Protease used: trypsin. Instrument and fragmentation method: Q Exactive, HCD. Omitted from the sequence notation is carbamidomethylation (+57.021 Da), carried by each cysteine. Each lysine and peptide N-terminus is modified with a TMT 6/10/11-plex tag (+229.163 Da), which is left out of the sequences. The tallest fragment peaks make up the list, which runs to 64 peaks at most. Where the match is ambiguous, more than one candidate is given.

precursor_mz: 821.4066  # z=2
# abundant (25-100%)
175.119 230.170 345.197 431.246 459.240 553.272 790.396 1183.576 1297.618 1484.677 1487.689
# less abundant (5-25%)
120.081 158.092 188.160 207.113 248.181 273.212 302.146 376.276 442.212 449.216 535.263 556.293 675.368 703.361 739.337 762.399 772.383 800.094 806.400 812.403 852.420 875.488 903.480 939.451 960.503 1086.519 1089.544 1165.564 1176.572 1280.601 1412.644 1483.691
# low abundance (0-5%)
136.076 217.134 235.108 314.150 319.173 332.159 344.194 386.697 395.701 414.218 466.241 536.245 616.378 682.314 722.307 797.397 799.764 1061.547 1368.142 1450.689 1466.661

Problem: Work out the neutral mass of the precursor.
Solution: Result 1640.799 Da; calc: (m/z − 1.00728) × 2.

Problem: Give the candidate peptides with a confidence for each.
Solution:
1. DNPFSLGESFGSR (confidence 99%)

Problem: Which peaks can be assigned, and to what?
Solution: {"345.20": "b1+", "1183.58": "y11+", "459.24": "b2+", "1297.62": "y12+", "230.17": "intact tag", "553.27": "y5+", "431.25": "a2+", "175.12": "y1+", "790.40": "b5+", "939.45": "y9+", "120.08": "imm. F", "703.36": "b4+", "158.09": "y1-NH3+", "739.34": "y7+", "1086.52": "y10+", "1089.54": "b8+", "960.50": "b7+", "675.37": "a4+", "302.15": "y3-NH3+", "852.42": "y8+", "1176.57": "b9+", "812.40": "prec-H2O++", "556.29": "b3+", "1280.60": "y12-NH3+", "772.38": "b5-H2O+", "442.21": "b2-NH3+", "903.48": "b6+", "762.40": "a5+", "1165.56": "y11-H2O+", "535.26": "y5-H2O+", "875.49": "a6+", "207.11": "int. FS-CO", "449.22": "y4-NH3+", "235.11": "int. FS", "319.17": "y3+", "536.25": "y5-NH3+", "722.31": "y7-NH3+", "466.24": "y4+", "1061.55": "a8+", "332.16": "int. PFS", "682.31": "y6+", "314.15": "int. PFS-H2O"}

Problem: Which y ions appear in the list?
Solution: y1, y3, y4, y5, y6, y7, y8, y9, y10, y11 and y12.

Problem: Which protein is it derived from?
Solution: ADP-ribosylation factor GTPase-activating protein 2 (ARFGAP2, Q8N6H7), residues 360 to 372.

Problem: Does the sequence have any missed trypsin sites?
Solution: No, none.

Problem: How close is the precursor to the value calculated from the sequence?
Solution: theoretical_mz=821.4071; error=-0.7 ppm.